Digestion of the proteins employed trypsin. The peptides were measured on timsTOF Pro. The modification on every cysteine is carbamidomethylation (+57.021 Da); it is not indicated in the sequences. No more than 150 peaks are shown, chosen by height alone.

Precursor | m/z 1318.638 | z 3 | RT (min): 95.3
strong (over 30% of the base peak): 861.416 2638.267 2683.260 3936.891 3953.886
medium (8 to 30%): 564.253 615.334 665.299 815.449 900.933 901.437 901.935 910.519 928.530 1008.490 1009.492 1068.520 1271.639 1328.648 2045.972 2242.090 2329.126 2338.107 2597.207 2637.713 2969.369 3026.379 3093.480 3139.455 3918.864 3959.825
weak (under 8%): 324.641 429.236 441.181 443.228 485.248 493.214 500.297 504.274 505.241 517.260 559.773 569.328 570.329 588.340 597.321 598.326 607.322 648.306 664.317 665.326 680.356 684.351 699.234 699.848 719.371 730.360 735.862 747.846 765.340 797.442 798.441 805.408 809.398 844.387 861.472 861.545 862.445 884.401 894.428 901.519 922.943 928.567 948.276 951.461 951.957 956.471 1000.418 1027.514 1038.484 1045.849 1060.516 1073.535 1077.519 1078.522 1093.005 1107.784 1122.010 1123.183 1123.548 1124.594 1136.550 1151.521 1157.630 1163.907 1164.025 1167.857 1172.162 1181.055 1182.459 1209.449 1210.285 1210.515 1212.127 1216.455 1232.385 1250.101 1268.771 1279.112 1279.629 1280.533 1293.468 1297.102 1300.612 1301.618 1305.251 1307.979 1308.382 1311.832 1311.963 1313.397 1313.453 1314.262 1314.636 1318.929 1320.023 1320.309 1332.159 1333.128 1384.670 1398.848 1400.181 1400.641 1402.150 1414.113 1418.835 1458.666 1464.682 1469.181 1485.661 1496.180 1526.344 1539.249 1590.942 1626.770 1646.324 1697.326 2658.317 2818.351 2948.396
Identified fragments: y_4 at 493.214; y_5 +A at 564.253; y_6 +T at 665.299; y_8 +PV at 861.416; y_9 +F at 1008.490; y_10 +Q at 1136.550; y_12^2 +VY at 699.848; y_16^2 at 900.933; y_17^2 +T at 951.461; y_19 +GS at 2045.972; y_21 +PV at 2242.090; y_22 +S at 2329.126; y_25 +PPC at 2683.260; y_28 +GND at 2969.369; y_29 +G at 3026.379; y_30 +L at 3139.455; y_31^2 +L at 1626.770; b_4 at 429.236; b_6 +SV at 615.334; b_8 +SL at 815.449; b_9 +L at 928.530; b_13 at 1271.639; b_24 at 2338.107; b_28 at 2818.351; b_30 +QF at 3093.480; y_6-NH3^2 at 324.641; y_8-NH3 at 844.387; y_10-H2O^2 at 559.773; y_25-H2O^2 at 1333.128; b_6-H2O at 597.321; b_7-H2O at 684.351; b_8-H2O at 797.442; b_9-H2O at 910.519; b_27-NH3 at 2638.267; parent at 3953.886; PSFAVY internal at 665.326; b_8-H2O+i at 798.441; y_16^2+i at 901.437; y_16^2+2i at 901.935; y_9+i at 1009.492
Best candidate: LSLDSVSLLGGNDPPCSPVGSTPSFAVYQFPVTACGTR (high)
Mods: only the fixed ones; Elemental formula: C173H269N45O57S2; Monoisotopic mass: 3952.8975 Da; Explained intensity: 60%; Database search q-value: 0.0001